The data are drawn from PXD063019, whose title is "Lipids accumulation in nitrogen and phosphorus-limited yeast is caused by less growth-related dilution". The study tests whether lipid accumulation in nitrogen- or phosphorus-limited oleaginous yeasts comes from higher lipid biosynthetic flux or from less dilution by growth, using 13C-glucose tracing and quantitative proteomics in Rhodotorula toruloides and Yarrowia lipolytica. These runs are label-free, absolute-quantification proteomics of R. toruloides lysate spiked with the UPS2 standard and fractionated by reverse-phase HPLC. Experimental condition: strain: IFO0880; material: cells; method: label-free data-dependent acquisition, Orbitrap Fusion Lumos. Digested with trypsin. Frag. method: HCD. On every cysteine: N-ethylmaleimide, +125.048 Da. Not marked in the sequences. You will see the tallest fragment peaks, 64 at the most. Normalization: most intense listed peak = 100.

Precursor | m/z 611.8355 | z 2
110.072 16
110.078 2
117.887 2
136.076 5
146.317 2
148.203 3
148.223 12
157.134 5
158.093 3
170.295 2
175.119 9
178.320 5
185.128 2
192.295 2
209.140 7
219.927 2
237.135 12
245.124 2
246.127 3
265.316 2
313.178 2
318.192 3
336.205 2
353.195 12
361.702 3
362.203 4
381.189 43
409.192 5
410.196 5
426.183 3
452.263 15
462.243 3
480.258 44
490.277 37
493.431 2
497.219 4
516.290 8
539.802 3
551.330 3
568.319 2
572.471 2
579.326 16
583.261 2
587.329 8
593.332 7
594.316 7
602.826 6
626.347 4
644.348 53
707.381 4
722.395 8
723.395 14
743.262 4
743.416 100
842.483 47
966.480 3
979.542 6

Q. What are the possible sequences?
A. SGVHVVGAGAAAAR
Posterior probability: 0.99
Alternatives: -

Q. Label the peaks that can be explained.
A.
imm(H): 110.072
y1-NH3: 158.093
y1: 175.119
VH-CO internal: 209.140
VH internal: 237.135
VHV internal: 336.205
a4: 353.195
b4: 381.189
a5: 452.263
b5-H2O: 462.243
b5: 480.258
y11 2+: 490.277
y6: 516.290
y12 2+: 539.802
a6: 551.330
y13 2+: 568.319
b6: 579.326
y7: 587.329
prec-H2O 2+: 602.826
y8: 644.348
b8: 707.381
y9: 743.416
y10: 842.483
y11: 979.542

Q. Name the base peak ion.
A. The peak at m/z 743.416 is y9: the last 9 residues (VGAGAAAAR), charge 1+.